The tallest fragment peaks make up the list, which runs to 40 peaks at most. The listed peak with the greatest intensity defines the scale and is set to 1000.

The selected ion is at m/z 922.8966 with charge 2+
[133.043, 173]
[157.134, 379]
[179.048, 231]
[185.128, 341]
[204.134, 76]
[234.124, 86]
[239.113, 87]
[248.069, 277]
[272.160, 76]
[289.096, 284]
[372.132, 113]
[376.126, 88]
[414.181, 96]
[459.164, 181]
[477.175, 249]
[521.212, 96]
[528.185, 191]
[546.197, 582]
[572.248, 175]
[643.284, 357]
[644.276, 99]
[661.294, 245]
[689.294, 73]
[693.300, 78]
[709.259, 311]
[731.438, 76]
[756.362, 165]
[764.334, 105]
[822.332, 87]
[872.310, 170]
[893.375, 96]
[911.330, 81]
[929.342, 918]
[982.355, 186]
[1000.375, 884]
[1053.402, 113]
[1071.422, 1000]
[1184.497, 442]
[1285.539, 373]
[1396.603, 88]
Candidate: ALSC(+57.02)QTLAAGYYHTEC(+57.02)
Reliability: 99%
Lower-ranked matches: none found
Elemental formula: C78H117N21O27S2
Bond coverage: 11 of 15
Protein: Mucin-2 (MUC2, Q02817)
Position in protein: 781-796
Species: Homo sapiens
Measured neutral mass: 1843.779 Da
Residues the ladder does not order: A1-L2, C4-Q5, H13-E15
Peak assignments:
- 133.043: imm. C(cam)
- 157.134: a2
- 179.048: y1
- 185.128: b2
- 239.113: internal-HT
- 248.069: internal-SC(+57.02)
- 272.160: b3
- 289.096: internal-C(+57.02)Q
- 376.126: internal-SC(+57.02)Q
- 414.181: b4-H2O
- 477.175: internal-SC(+57.02)QT
- 521.212: internal-GYYH
- 528.185: y4-H2O
- 546.197: y4
- 643.284: y11^2
- 644.276: b6-NH3
- 661.294: b6
- 709.259: y5
- 756.362: b7-H2O
- 822.332: y14-NH3^2
- 872.310: y6
- 911.330: y7-H2O
- 929.342: y7
- 982.355: y8-H2O
- 1000.375: y8
- 1053.402: y9-H2O
- 1071.422: y9
- 1184.497: y10
- 1285.539: y11
- 1396.603: y12-NH3

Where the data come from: This one is from Homo sapiens. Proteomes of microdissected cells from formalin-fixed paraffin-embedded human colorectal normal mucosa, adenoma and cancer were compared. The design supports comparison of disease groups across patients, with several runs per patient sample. Sample details: material: colorectal tissue, microdissected cells (FFPE); clinical group: normal mucosa. The spectra were recorded with HCD fragmentation.